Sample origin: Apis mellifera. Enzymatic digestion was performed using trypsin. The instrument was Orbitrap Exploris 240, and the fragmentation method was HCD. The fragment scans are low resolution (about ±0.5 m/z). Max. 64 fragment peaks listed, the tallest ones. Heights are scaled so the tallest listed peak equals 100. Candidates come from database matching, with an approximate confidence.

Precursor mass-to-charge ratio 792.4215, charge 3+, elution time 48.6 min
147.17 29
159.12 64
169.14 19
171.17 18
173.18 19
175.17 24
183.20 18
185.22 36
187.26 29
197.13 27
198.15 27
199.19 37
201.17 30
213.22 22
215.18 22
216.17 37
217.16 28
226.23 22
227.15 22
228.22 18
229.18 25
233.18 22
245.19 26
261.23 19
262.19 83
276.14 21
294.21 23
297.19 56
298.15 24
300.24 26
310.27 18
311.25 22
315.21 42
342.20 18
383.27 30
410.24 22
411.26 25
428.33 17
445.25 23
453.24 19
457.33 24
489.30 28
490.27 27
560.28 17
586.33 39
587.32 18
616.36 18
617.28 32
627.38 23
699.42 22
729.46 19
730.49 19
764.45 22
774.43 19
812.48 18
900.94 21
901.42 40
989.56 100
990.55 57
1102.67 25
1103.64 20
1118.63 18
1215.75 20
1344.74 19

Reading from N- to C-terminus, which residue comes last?
Arginine, written R.

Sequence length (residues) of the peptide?
The peptide is 20 residues long.

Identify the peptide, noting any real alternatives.
QSVIFPPVYEILPQHHLDSR
Assignment confidence: secure, 99%
Competing matches: none

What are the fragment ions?
989.56	y8
262.19	y2
990.55	y8 isotope
297.19	b3-H2O
315.21	b3
901.42	y15++
216.17	b2
199.19	b2-NH3
490.27	y4
245.19	y2-NH3
411.26	b4-NH3
1102.67	y9
175.17	y1
627.38	y5
410.24	b4-H2O
764.45	y6
1103.64	y9 isotope
1215.75	y10
1344.74	y11
428.33	b4

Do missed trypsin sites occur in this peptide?
No missed sites.

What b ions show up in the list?
b2, b3 and b4.